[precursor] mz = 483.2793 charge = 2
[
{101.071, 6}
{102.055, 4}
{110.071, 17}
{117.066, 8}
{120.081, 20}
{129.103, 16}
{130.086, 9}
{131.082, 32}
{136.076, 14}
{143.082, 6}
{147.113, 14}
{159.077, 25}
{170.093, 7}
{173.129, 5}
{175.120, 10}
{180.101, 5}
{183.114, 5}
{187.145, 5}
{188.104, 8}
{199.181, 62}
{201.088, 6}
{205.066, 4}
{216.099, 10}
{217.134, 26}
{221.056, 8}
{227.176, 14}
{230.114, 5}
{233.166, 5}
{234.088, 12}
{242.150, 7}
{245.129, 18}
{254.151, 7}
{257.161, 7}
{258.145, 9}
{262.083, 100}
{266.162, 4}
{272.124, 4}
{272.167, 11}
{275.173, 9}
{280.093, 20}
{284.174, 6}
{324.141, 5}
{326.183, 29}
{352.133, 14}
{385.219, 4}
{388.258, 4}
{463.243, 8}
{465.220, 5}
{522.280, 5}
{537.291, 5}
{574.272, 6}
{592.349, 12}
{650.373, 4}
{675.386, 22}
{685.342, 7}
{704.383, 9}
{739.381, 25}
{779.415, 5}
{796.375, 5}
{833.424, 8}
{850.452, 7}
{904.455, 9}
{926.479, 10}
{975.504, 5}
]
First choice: LIM(ox)GFIQK - very high, 99%
Modifications: oxidation on M3; Calculated mass: 964.5416 Da; Bond coverage: 5 of 7; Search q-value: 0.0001; Neutral mass: 964.544 Da
Fragment ions: 199.181 (a2) | 739.381 (y6) | 675.386 (y6-CH4SO) | 120.081 (imm. F) | 129.103 (y1-H2O) | 147.113 (y1) | 227.176 (b2) | 352.133 (int(M(ox)GF)) | 592.349 (y5) | 275.173 (y2) | 130.086 (y1-NH3) | 258.145 (y2-NH3) | 257.161 (y2-H2O) | 101.071 (imm. Q) | 465.220 (int(IM(ox)GF)) | 388.258 (y3)

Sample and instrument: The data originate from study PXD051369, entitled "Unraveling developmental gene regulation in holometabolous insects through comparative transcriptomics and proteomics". Sampled organism(s): Bombyx mori. Sample details: material: whole animal; time: egg, freshly laid (white); stage: egg. The digest was prepared with trypsin. The instrument was Orbitrap Exploris 480, and the fragmentation method was HCD.